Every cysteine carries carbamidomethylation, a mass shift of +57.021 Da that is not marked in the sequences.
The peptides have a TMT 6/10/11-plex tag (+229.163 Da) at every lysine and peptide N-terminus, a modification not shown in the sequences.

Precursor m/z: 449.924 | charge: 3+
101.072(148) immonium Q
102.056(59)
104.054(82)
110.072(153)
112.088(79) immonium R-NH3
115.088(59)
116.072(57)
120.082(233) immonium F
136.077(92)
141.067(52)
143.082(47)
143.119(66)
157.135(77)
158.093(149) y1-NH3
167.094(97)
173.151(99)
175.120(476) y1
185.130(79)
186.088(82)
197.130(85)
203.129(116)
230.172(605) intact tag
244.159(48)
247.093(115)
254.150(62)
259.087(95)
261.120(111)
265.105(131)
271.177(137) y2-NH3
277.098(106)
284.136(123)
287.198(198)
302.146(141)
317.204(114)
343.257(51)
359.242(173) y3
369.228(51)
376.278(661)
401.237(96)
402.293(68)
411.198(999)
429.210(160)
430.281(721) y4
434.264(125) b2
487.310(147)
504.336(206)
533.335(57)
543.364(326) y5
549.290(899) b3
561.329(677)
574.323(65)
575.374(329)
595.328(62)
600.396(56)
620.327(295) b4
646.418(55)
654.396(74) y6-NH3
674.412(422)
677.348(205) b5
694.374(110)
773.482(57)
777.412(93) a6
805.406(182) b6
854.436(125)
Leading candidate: GFDAGQIAALR (0.99)
Monoisotopic mass: 1346.7509 Da | Bond coverage: 8 of 10 | Protein match: Acyl-[acyl-carrier-protein]--UDP-N-acetylglucosamine O-acyltransferase (lpxA, Q0KA28) | Precursor neutral mass: 1346.750 Da

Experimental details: The sample material stems from Cupriavidus necator H16. The study examines how Cupriavidus necator H16 responds to nitrogen limitation, which induces PHA bioplastic production. Cells were grown 48 h in minimal gluconate medium with full or limited ammonium. They were compared by expression proteomics and by TMT-labelled thermal proteome profiling of intact cells across a heat gradient. Conditions of this sample: strain: H16; material: cells. The digesting enzyme was trypsin. MS used: Q Exactive. Processing: isotope clusters collapsed and converted to charge 1; other peaks left as measured.